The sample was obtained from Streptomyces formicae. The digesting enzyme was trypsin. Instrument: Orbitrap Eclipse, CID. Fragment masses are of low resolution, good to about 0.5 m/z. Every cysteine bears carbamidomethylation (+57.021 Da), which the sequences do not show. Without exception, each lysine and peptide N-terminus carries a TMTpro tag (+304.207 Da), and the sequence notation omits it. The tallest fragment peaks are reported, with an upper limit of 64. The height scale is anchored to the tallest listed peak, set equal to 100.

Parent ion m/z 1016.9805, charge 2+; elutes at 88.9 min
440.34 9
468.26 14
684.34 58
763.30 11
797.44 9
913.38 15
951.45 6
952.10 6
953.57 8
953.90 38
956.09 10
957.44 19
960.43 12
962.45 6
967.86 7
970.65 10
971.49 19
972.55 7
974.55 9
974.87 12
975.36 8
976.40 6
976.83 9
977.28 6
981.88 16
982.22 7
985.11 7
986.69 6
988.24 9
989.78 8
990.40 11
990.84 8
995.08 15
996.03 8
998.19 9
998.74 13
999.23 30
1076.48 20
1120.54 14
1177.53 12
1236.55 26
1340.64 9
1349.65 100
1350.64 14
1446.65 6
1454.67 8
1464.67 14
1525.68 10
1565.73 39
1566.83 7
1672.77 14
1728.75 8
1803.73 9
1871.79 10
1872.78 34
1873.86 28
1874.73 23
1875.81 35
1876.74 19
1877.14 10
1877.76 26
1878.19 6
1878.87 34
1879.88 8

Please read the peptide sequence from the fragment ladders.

The precursor has m/z 1016.9805 and charge 2+, which gives a neutral mass of 2031.946 Da.

y series | from C-terminus | start H2O + H+ (19.018):
y? 913.38: +894.36 = a gap of unknown composition
y? 1076.48: +163.10 = Y
y? 1236.55: +160.07 = C(+57.02)
y? 1349.65: +113.10 = L/I
y? 1464.67: +115.02 = D
y? 1565.73: +101.06 = T
Taking the last y ion from MH+ leaves 467.22 = Y with the terminal +304.21

b ions: N-terminus first, starting mass one proton (1.007):
b1 468.26: +467.25 = Y with the terminal +304.21
b3 684.34: +216.08 = possibly D + T, or E + S (order not shown)
b4 797.44: +113.10 = L/I
b5 957.44: +160.00 = C(+57.02)
b6 1120.54: +163.10 = Y
b7 1177.53: +56.99 = G
b8 1340.64: +163.11 = Y
b9 1454.67: +114.03 = N
b10 1525.68: +71.01 = A
b11 1672.77: +147.09 = F
The whole peptide (MH+ - H2O) lies 342.17 above the last b ion, matching possibly R + W (order not shown)

Together the steps give YTDLCYGYNAF[342.17], with each open stretch written as its mass. Read L as L or I.

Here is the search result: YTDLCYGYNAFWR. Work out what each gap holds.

342.17 = WR (calculated 342.180)
The whole peptide comes to 2031.947 Da, against 2031.946 measured.

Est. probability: 0.99
Annotation:
y10	1349.65
b3	684.34
y12	1565.73
y9	1236.55
y8	1076.48
b5	957.44
y7	913.38
b11	1672.77
b1	468.26
y11	1464.67
b6	1120.54
y10 iso1	1350.64
b7	1177.53
b10	1525.68
b4	797.44
b8	1340.64
a1	440.34
b9	1454.67
y12 iso1	1566.83
y11-H2O	1446.65